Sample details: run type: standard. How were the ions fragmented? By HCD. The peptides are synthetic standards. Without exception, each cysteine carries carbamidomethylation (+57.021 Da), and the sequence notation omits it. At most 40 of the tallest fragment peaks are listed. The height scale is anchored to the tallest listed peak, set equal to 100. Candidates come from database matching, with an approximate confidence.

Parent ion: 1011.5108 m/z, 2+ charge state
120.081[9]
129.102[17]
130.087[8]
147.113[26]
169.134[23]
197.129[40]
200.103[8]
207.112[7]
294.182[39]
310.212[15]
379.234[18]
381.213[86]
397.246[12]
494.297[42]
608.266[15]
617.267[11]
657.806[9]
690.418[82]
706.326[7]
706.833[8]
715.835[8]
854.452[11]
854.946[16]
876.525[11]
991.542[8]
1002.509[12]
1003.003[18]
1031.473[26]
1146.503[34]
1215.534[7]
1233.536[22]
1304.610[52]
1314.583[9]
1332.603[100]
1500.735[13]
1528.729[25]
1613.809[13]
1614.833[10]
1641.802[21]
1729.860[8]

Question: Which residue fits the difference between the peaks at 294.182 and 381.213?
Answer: That is a gap of 87.031, so it matches serine (S) (residue mass 87.032).

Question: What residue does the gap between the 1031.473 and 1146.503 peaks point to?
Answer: The gap amounts to 115.030; the matching residue is aspartate (D) at residue mass 115.027.

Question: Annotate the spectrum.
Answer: y1 = 147.113, y2 = 294.182, y3 = 381.213, y4 = 494.297, y6 = 690.418, y8 = 876.525, y9 = 991.542, y16++ = 854.452, b2 = 200.103, b10 = 1031.473, b11 = 1146.503, b12 = 1233.536, b12++ = 617.267, b13 = 1332.603, b15 = 1528.729, b16 = 1641.802, y1-H2O = 129.102, y1-NH3 = 130.087, b12-H2O = 1215.534, b12-H2O++ = 608.266, b13-H2O = 1314.583, b13-H2O++ = 657.806, b14-H2O++ = 706.326, a13 = 1304.610, a15 = 1500.735, a16 = 1613.809, p-H2O++ = 1002.509, p-NH3++ = 1003.003, internal VP-CO = 169.134, internal VP = 197.129, internal PVI = 310.212, internal PVIS = 397.246, F immonium = 120.081, b14-H2O++ isotope = 706.833, y16++ isotope = 854.946

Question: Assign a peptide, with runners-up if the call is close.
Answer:
1. AQDTISRGSDDSVPVISFK: high